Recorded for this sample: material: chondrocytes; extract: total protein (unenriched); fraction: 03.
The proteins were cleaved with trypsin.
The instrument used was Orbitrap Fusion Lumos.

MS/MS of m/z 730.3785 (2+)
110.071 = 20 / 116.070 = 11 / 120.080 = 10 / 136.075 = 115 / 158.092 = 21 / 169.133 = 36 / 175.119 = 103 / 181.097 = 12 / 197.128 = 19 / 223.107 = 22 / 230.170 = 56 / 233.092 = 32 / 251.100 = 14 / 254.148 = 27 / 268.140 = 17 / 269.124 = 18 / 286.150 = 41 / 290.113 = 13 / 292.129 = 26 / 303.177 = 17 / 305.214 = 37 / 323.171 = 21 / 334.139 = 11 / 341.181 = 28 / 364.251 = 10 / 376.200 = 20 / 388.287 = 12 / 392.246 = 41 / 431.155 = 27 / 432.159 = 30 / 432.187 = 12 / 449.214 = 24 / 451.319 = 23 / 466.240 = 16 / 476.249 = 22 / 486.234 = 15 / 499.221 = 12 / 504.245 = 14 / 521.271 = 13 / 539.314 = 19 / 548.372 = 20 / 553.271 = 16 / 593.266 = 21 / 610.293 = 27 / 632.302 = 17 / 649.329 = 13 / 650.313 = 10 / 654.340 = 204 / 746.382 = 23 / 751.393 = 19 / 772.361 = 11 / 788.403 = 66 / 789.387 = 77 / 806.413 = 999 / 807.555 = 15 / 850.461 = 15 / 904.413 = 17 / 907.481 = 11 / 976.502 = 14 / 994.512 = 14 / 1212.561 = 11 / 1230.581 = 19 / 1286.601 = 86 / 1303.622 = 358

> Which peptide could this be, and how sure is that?
(+304.21)-SFDPVGSYQR, high, 99%

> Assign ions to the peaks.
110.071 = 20 unknown / 116.070 = 11 unknown / 120.080 = 10 immonium F / 136.075 = 115 immonium Y / 158.092 = 21 y1-NH3 / 169.133 = 36 int(PV-CO) / 175.119 = 103 y1 / 181.097 = 12 unknown / 197.128 = 19 int(PV) / 223.107 = 22 int(SY-CO) / 230.170 = 56 unknown / 233.092 = 32 int(SY-H2O) / 251.100 = 14 int(SY) / 254.148 = 27 int(PVG) / 268.140 = 17 unknown / 269.124 = 18 unknown / 286.150 = 41 y2-NH3 / 290.113 = 13 unknown / 292.129 = 26 int(YQ) / 303.177 = 17 y2 / 305.214 = 37 tag ion / 323.171 = 21 unknown / 334.139 = 11 unknown / 341.181 = 28 int(PVGS) / 364.251 = 10 a1 / 376.200 = 20 unknown / 388.287 = 12 unknown / 392.246 = 41 b1 / 431.155 = 27 unknown / 432.159 = 30 unknown / 432.187 = 12 unknown / 449.214 = 24 y3-NH3 / 451.319 = 23 unknown / 466.240 = 16 y3 / 476.249 = 22 unknown / 486.234 = 15 unknown / 499.221 = 12 unknown / 504.245 = 14 int(PVGSY) / 521.271 = 13 unknown / 539.314 = 19 b2 / 548.372 = 20 unknown / 553.271 = 16 y4 / 593.266 = 21 y5-NH3 / 610.293 = 27 y5 / 632.302 = 17 int(PVGSYQ) / 649.329 = 13 unknown / 650.313 = 10 unknown / 654.340 = 204 b3 / 746.382 = 23 unknown / 751.393 = 19 b4 / 772.361 = 11 unknown / 788.403 = 66 y7-H2O / 789.387 = 77 y7-NH3 / 806.413 = 999 y7 / 807.555 = 15 unknown / 850.461 = 15 b5 / 904.413 = 17 y8-NH3 / 907.481 = 11 b6 / 976.502 = 14 b7-H2O / 994.512 = 14 b7 / 1212.561 = 11 unknown / 1230.581 = 19 unknown / 1286.601 = 86 unknown / 1303.622 = 358 unknown

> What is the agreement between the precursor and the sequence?
The error is -0.2 ppm, given a calculated m/z of 730.3787.

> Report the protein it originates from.
Proteasome subunit beta type-1 (Psmb1, O09061), residues 150 to 159.